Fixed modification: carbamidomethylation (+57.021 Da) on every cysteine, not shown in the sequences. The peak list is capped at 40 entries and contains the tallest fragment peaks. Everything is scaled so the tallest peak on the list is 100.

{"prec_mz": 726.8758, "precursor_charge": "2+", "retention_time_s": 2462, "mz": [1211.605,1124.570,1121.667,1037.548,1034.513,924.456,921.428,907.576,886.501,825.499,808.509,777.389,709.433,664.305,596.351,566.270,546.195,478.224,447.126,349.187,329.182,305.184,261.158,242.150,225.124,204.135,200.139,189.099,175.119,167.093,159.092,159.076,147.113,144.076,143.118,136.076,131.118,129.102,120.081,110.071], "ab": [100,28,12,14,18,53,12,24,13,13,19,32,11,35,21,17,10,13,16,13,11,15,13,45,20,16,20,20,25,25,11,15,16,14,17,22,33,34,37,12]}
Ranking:
1) LQSSLFLWESSR	confident
Elemental formula: C66H101N17O20 | Precursor mass error: -2.6 ppm | Intensity explained: 50% | Backbone bonds with an ion: 9 of 11 | Protein's organism: Equus caballus | Observed mass: 1451.737 Da | Order not shown by the fragments: L1-Q2
Peak identities:
m/z 120.081: imm. F
m/z 159.092: imm. W
m/z 175.119: y1
m/z 225.124: b2-NH3
m/z 242.150: b2
m/z 261.158: int(LF)
m/z 329.182: b3
m/z 349.187: y3
m/z 478.224: y4
m/z 664.305: y5
m/z 777.389: y6
m/z 924.456: y7
m/z 1037.548: y8
m/z 1124.570: y9
m/z 1211.605: y10

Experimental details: The sample under study is from Equus caballus. Experimental condition: material: embryo (conceptus). Proteins were digested with trypsin. Fragmentation: HCD; instrument: Q Exactive HF.